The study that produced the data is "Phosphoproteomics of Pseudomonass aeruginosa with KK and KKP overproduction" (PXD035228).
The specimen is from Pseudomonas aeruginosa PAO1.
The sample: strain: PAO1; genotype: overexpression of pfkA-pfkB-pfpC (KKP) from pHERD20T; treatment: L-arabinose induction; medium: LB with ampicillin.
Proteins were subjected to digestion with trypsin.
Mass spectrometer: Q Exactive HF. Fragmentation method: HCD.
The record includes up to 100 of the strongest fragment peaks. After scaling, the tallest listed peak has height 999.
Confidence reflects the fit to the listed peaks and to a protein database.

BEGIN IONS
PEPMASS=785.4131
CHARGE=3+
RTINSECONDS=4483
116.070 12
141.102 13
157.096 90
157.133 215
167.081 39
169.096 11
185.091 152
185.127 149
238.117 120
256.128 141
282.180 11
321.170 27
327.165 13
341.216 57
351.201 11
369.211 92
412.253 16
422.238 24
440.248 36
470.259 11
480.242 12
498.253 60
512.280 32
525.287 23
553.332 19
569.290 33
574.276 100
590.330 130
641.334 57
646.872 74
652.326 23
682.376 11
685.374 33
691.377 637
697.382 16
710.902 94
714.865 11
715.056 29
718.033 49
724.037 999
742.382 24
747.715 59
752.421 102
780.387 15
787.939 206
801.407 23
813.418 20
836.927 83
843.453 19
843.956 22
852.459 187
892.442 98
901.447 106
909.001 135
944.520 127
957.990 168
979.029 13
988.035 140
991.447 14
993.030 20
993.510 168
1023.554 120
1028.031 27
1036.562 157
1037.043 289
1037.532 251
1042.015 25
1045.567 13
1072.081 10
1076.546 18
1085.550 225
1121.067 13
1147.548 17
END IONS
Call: LAPSALEAT(+79.97)QIRPLATPQGSPR, 99%
Modified residues: phosphorylation on T9 | Formula: C99H169N30O34P | Cleavages seen: 16 of 21 | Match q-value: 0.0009 | Source protein: non-specific serine/threonine protein kinase (ppkA, Q9I758) | Protein positions: 262-283 | Observed mass: 2353.217 Da
Fragment matches: 641.334 is y6; 321.170 is y6^2; 742.382 is y7; 813.418 is y8; 1023.554 is y10; 512.280 is y10^2; 590.330 is y11^2; 646.872 is y12^2; 710.902 is y13^2; 801.407 is y14^2; 836.927 is y15^2; 901.447 is y16^2; 957.990 is y17^2; 993.510 is y18^2; 1085.550 is y20^2; 724.037 is y20^3; 1121.067 is y21^2; 747.715 is y21^3; 185.127 is b2; 282.180 is b3; 369.211 is b4; 440.248 is b5; 553.332 is b6; 682.376 is b7; 714.865 is b13^2; 752.421 is y14-H3PO4^2; 787.939 is y15-H3PO4^2; 852.459 is y16-H3PO4^2; 892.442 is y16-H2O^2; 909.001 is y17-H3PO4^2; 944.520 is y18-H3PO4^2; 988.035 is y19-H3PO4^2; 1036.562 is y20-H3PO4^2; 1076.546 is y20-H2O^2; 1072.081 is y21-H3PO4^2; 351.201 is b4-H2O; 422.238 is b5-H2O; 157.133 is a2; 341.216 is a4; 412.253 is a5; 141.102 is AP-CO internal; 157.096 is PS-CO internal; 167.081 is PS-H2O internal; 169.096 is AP internal; 185.091 is PS internal; 238.117 is APS-H2O internal; 256.128 is APS internal; 327.165 is TPQ internal; 498.253 is PSALE internal; 569.290 is PSALEA internal